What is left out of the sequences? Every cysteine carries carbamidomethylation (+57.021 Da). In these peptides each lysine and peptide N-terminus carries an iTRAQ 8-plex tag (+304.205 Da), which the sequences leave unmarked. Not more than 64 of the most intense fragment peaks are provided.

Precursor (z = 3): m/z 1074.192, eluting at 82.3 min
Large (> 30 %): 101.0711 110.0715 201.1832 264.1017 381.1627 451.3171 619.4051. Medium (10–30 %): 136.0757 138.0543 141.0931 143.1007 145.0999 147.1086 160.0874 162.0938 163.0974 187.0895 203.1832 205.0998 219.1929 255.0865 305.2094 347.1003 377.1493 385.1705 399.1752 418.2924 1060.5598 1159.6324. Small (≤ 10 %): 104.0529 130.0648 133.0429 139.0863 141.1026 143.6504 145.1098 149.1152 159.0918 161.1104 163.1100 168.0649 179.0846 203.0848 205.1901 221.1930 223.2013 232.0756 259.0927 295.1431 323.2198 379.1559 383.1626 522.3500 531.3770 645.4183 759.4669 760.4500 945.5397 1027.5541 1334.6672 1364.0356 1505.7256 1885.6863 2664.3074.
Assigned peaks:
104.0529 → Imm-M
133.0429 → Imm-C(cam)
159.0918 → Imm-W
305.2094 → cleaved tag
418.2924 → b(1)
451.3171 → y(1)
522.3500 → y(2)
531.3770 → b(2)
619.4051 → y(3)
645.4183 → b(3)
759.4669 → b(4)
945.5397 → b(5)
1060.5598 → b(6)
1159.6324 → b(7)
1505.7256 → b(10)
Candidates, best first:
1. LLNNWDVCADMVGTFTDTEDPAK [99%]
Modified residues: only the fixed ones | Elemental formula: C126[13C]14H218N34[15N]2O46S2 | Monoisotopic mass: 3219.5678 Da | Organism: Homo sapiens | Measured neutral mass: 3219.554 Da | Order not fixed by the main ion series: C8-D10, M11-D20

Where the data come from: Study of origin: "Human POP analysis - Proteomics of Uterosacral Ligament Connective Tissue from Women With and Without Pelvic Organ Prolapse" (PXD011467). In terms of species, the sample is from Homo sapiens. The sample: material: uterosacral ligament connective tissue. Enzyme: trypsin. Instrument = Q Exactive.